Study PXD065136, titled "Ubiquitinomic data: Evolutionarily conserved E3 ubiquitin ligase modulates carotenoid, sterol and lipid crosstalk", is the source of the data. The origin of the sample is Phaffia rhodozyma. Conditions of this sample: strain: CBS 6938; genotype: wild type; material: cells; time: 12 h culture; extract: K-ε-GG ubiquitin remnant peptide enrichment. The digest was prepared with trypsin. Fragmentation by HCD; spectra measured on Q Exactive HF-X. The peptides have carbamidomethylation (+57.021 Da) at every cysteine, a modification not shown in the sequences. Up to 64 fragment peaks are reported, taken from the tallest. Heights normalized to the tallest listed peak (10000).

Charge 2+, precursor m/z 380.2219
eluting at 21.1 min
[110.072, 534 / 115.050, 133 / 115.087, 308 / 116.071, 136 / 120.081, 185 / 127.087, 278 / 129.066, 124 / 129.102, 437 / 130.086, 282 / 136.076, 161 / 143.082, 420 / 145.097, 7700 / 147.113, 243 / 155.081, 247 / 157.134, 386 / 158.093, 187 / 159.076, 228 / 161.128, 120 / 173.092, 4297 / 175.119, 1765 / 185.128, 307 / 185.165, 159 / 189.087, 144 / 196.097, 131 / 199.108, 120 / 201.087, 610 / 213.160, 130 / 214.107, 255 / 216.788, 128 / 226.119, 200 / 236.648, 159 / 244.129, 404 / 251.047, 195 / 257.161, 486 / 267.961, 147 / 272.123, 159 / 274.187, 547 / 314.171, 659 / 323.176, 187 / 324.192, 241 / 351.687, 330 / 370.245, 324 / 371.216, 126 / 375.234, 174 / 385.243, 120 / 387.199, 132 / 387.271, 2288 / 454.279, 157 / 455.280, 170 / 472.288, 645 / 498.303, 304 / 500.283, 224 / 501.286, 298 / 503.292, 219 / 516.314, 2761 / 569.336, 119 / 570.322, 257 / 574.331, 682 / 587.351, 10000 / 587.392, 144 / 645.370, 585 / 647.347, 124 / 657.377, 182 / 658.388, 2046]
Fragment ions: 175.12 -> y1+; 274.19 -> y2+; 387.27 -> y3+; 516.31 -> y4+; 587.35 -> y5+; 658.39 -> y6+; 173.09 -> b2+; 244.13 -> b3+; 158.09 -> y1-NH3+; 257.16 -> y2-NH3+; 370.25 -> y3-NH3+; 498.30 -> y4-H2O+; 569.34 -> y5-H2O+; 570.32 -> y5-NH3+; 155.08 -> b2-H2O+; 226.12 -> b3-H2O+; 145.10 -> a2+; 371.22 -> p-H2O++; 115.09 -> internal AA-CO; 143.08 -> internal AA; 185.17 -> internal LV-CO; 201.09 -> internal AE; 213.16 -> internal LV; 272.12 -> internal AAE; 314.17 -> internal AEL
Top candidate: TAAELVR (99%)
Modifications: none | Calculated monoisotopic mass: 758.4287 Da | Explained intensity: 79% | Cleavages seen: 6 of 6 | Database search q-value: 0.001 | Species: Phaffia rhodozyma | Measured neutral mass: 758.429 Da | Residues the ladder does not order: none